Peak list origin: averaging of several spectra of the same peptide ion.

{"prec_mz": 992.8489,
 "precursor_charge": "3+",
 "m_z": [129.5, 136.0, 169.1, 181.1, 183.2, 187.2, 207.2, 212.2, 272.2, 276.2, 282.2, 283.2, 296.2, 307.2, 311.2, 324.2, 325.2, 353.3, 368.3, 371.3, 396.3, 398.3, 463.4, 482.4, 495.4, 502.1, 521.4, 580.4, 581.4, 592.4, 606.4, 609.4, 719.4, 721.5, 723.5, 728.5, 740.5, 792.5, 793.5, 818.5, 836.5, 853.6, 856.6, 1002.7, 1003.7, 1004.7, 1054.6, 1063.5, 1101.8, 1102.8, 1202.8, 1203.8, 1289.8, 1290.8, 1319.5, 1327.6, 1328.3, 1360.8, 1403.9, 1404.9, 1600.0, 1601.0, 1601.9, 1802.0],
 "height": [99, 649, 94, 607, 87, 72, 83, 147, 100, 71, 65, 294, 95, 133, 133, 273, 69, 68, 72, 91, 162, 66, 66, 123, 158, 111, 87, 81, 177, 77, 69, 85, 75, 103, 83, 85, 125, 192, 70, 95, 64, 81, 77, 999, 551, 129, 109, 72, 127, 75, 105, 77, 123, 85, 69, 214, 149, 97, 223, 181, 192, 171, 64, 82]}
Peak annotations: y4 (521.4); y6 +AE (721.5); y7 +A (792.5); y9 +PI (1002.7); y10 +V (1101.8); y11 +T (1202.8); y12 +S (1289.8); y13 +N (1403.9); y15 +PV (1600.0); y25++ (1327.6); b2 +YC[Carbamidomethyl] (324.2); b5 +PNA (606.4); b6 +L (719.4); b7 +V (818.5); b9 +NM (1063.5); b2-NH3 (307.2); b12-NH3 (1360.8); a2 (296.2); imm(Y) (136.0); y7 13C (793.5); y9 13C (1003.7); y10 13C (1102.8); y11 13C (1203.8); y12 13C (1290.8); y13 13C (1404.9); y15 13C (1601.0)
Top candidate: YC[Carbamidomethyl]PNALVNMISNPVNSTVPIAAEVFKK
Conf.: almost certain
Other possibilities: nothing close
Modifications: carbamidomethylation on C2 | Elemental formula: C133H214N34O39S2 | Theoretical neutral mass: 2975.5249 Da | Bonds covered: 14 of 26 | Stretches of unproven order: Y1-C2, P3-A5, N8-M9, I10-N12, P13-V14, P19-I20, A22-E23, V24-K27

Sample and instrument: Species of origin: Zea mays. Fragmentation | HCD. Fragment m/z values are accurate only to about 0.5.